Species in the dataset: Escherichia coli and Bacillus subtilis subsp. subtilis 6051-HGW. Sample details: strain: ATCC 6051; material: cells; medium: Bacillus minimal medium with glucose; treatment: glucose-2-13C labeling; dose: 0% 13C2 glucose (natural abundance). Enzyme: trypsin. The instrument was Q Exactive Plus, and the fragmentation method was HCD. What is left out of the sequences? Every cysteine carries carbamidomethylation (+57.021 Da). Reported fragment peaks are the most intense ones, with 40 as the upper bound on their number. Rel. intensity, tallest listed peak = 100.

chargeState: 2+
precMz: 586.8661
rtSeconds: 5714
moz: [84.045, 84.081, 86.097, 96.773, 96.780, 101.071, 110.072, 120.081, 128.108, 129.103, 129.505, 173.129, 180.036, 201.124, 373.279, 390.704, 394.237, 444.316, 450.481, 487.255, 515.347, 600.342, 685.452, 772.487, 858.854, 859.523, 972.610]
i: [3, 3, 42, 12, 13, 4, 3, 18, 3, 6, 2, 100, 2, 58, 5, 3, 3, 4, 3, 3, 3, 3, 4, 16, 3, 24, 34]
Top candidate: TVISSGLAALLK [almost certain]
Modifications: none
Precursor mass error: +0.0 ppm
Share of listed intensity explained: 79%
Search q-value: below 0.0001
Source protein: ATP-dependent dethiobiotin synthetase BioD (bioD, P53558)
Residues: 16-27
Stretches of unproven order: T1-V2, G6-L7, L10-K12
Peak identities:
84.081 imm. K-NH3
86.097 imm. L/I
129.103 y1-H2O
173.129 a2
201.124 b2
373.279 y3
444.316 y4
515.347 y5
685.452 y7
772.487 y8
859.523 y9
972.610 y10